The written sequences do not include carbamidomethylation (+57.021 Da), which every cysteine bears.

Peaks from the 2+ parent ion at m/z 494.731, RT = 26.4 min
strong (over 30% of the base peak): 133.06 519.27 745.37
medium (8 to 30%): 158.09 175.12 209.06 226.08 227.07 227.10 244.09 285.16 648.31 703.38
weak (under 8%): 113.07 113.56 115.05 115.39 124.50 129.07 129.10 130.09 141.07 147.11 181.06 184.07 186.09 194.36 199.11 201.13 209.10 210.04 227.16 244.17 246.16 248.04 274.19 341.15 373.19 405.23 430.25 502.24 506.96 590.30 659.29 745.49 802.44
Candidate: DQPENMVR
Probability correct: 99%
Other contenders: none
Modified residues: none; Explained intensity: 58%; Bond coverage: 6 of 7; Source protein: UDP-glucuronosyltransferase 3A2 (UGT3A2, Q3SY77); Protein positions: 393-400; Protein's organism: Homo sapiens; Precursor neutral mass: 987.447 Da
Assigned peaks: 175.12 y1, 274.19 y2, 405.23 y3, 519.27 y4, 648.31 y5, 745.37 y6, 373.19 y6 2+, 244.09 b2, 341.15 b3, 158.09 y1-NH3, 502.24 y4-NH3, 226.08 b2-H2O, 227.07 b2-NH3, 199.11 int(PE-CO), 209.10 int(PE-H2O), 227.10 int(PE)

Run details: Source species: Homo sapiens. Note that fragmentation was by HCD.